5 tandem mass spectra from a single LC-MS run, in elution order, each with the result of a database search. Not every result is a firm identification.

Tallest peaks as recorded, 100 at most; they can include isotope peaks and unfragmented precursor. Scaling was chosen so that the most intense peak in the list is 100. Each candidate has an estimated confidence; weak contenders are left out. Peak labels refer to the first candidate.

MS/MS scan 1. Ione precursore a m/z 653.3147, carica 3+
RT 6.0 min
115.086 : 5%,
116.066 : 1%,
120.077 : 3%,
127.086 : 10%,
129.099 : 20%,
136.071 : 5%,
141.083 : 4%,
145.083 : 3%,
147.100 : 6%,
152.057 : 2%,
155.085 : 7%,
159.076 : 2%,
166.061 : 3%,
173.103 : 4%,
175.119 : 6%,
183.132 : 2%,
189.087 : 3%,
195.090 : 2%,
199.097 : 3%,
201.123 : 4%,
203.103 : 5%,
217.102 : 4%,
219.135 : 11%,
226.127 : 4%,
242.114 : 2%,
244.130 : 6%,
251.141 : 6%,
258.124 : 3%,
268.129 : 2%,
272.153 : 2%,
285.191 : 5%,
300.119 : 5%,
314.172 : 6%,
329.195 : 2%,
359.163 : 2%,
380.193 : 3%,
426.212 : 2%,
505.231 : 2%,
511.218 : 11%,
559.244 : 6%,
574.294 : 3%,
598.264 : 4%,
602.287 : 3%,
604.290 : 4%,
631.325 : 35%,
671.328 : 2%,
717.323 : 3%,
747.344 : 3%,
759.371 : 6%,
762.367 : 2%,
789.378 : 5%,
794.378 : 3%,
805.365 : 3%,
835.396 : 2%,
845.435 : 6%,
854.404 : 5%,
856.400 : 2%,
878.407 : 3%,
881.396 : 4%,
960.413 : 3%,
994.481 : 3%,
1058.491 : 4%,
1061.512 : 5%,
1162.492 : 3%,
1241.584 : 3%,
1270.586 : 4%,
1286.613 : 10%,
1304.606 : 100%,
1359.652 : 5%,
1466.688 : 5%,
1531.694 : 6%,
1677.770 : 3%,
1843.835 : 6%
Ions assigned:
1286.61: y12-H2O
1843.84: y17
845.44: y8
175.12: y1
789.38: y15++
1061.51: y10
878.41: b8-H2O
380.19: b3
574.29: y5
856.40: b16++
Suggested sequence: IHESGEKDSEGTINDVAR with an M+1 precursor
Est. probability: 0.70

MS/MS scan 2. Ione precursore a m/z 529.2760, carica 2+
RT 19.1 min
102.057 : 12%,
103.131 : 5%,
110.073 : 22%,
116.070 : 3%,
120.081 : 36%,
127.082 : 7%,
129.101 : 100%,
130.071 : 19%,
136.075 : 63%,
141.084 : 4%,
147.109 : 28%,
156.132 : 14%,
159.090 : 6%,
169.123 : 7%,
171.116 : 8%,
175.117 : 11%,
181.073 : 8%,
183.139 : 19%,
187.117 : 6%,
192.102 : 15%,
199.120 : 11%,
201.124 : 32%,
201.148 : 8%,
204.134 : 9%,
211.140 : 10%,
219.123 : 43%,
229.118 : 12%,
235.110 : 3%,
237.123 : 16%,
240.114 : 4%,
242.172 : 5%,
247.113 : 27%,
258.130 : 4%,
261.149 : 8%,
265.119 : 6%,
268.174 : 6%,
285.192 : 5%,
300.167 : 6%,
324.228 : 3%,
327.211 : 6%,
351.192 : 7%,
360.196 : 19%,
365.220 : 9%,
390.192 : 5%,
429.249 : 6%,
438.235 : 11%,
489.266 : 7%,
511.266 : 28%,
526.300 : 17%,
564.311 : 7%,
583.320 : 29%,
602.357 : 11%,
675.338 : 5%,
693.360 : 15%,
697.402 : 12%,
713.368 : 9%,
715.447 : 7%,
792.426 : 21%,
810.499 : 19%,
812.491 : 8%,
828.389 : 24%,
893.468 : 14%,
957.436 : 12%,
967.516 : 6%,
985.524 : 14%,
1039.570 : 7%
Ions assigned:
136.08: Imm-Y
120.08: Imm-F
201.12: y2-NH3
792.43: y7
237.12: a2
693.36: y6
893.47: y8
102.06: Imm-E
438.24: y8-H2O++
365.22: y3
564.31: y5
265.12: b2
675.34: y6-H2O
Suggested sequence: YTVEQAFAK with an M+1 precursor
Est. probability: 0.99
Elemental formula: C49H73N11O15
Calculated mass: 1055.5288 Da
Order not fixed by the main ion series: Q5-A6, F7-K9

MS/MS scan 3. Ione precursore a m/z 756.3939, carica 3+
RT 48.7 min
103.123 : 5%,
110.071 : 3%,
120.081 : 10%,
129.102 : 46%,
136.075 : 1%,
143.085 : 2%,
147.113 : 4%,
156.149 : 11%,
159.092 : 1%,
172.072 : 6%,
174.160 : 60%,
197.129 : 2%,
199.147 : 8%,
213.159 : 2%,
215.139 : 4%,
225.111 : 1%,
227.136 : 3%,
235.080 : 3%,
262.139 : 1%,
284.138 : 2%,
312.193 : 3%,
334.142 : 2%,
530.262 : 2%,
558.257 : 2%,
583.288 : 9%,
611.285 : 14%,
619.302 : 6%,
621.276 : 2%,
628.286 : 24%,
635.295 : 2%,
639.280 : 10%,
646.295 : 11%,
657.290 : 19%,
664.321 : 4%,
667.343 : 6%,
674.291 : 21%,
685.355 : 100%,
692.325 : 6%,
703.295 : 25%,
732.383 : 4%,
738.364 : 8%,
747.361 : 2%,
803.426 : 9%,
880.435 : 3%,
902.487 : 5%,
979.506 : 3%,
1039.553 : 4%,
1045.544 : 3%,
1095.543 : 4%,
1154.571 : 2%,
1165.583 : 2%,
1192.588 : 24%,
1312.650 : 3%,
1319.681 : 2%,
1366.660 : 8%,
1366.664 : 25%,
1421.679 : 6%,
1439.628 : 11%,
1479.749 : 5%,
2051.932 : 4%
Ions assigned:
803.43: y7
1366.66: y12
619.30: y5
902.49: y8
1479.75: y13
215.14: a2
1039.55: y9
732.38: y6
110.07: Imm-H
1154.57: y10
558.26: b5-H2O
635.30: y11++
Suggested sequence: ELSM[+15.9949]VVLLPDDHVALSEVER
Est. probability: 0.90
Elemental formula: C98H163N25O34S
Calculated mass: 2266.1515 Da
Mass error: +3.7 ppm
Order not fixed by the main ion series: E1-L7, S16-R20

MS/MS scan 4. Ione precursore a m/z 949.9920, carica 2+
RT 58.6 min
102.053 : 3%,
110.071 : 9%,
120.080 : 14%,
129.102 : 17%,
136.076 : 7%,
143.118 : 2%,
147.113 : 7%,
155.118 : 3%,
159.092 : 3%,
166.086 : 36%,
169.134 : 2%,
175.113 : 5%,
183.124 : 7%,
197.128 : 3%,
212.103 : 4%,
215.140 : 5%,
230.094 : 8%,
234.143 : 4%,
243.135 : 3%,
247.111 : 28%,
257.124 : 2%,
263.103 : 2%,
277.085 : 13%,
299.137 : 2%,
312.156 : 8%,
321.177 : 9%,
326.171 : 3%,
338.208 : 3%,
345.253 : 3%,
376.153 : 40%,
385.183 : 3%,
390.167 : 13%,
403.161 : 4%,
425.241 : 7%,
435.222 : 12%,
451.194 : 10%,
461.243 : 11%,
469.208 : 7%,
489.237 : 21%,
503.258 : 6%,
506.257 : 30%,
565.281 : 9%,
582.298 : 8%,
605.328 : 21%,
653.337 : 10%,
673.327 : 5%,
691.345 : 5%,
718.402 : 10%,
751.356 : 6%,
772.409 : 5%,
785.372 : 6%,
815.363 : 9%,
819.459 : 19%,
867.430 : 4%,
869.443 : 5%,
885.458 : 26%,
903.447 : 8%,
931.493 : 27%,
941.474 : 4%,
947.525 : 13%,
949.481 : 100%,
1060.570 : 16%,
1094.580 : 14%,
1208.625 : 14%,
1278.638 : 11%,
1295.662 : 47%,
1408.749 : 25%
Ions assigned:
1295.66: y12
376.15: b3
506.26: y5
247.11: b2
1408.75: y13
605.33: y6
489.24: b4
819.46: y8
129.10: y1-H2O
1094.58: y10
1208.63: y11
120.08: Imm-F
947.53: y9
277.09: internal-M[+15.9949]E
390.17: internal-M[+15.9949]EL
435.22: y4
1278.64: y12-NH3
461.24: a4
718.40: y7
321.18: y3
312.16: b3-CH4SO
147.11: y1
425.24: b4-CH4SO
215.14: internal-TL
234.14: y2
243.14: internal-EL
197.13: internal-TL-H2O
Suggested sequence: VM[+15.9949]ELLSNFQTLVANSSK with an M+2 precursor
Est. probability: 0.99
Elemental formula: C82H137N21O28S
Calculated mass: 1895.9663 Da
Order not fixed by the main ion series: V1-M2

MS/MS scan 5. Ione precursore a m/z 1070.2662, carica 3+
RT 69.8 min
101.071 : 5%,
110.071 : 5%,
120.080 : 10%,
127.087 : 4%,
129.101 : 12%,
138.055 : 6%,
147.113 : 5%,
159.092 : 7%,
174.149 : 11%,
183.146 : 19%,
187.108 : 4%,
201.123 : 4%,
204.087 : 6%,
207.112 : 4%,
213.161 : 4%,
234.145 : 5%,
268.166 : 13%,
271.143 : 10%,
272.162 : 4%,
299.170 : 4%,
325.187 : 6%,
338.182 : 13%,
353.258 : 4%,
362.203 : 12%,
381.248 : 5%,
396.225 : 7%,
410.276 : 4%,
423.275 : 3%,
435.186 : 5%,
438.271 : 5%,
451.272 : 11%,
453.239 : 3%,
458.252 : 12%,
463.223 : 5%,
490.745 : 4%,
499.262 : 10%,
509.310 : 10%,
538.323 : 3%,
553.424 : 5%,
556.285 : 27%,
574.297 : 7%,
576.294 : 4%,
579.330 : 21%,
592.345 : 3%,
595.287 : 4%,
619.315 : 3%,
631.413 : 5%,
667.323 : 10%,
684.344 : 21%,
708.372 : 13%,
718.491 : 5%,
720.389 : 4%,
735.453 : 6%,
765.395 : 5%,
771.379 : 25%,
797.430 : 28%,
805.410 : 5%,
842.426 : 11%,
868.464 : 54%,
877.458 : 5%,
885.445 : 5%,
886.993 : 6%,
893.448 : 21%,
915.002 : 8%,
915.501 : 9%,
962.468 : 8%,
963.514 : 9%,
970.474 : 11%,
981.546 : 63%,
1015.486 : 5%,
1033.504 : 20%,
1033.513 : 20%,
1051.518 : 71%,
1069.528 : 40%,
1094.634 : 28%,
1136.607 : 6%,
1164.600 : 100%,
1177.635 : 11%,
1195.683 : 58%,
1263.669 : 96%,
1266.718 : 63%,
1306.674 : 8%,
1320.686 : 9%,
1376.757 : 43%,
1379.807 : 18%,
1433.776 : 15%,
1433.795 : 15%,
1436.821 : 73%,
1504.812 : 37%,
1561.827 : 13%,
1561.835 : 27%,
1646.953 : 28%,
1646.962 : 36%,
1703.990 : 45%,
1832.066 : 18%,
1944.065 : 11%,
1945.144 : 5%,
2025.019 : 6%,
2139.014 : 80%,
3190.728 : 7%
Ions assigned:
1164.60: b11
1263.67: b12
1436.82: y15
1051.52: b10
981.55: y10
1266.72: y13
1195.68: y12
868.46: y9
1703.99: y18
1376.76: b13
1504.81: b15
1646.96: y17
1094.63: y11
797.43: y8
1561.84: b16
556.29: y6
893.45: b8
579.33: b5
684.34: y7
1033.50: b10-H2O
1379.81: y14
1433.78: b14
338.18: b3
708.37: b6
268.17: internal-GPI
129.10: y1-H2O
362.20: y4
451.27: b4
667.32: y7-NH3
499.26: y5
915.50: b19++ isotope
915.00: b19++
962.47: b9-H2O
574.30: b11-NH3++
325.19: internal-GPIG
1136.61: a11
234.15: y2
110.07: Imm-H
147.11: y1
1945.14: y21
381.25: internal-PIGL
765.40: b7
101.07: Imm-Q
299.17: internal-LQG
272.16: internal-SAL
490.75: b9++
201.12: b2
213.16: internal-LV
423.28: a4
Suggested sequence: ISHLQEGQSALVLGAGPIGLATILALQGHGASK with an M+1 precursor
Est. probability: 0.99
Elemental formula: C142H239N41O43
Calculated mass: 3206.7775 Da
Order not fixed by the main ion series: I1-S2, P17-I18, G30-A31

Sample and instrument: Digestion protease: trypsin.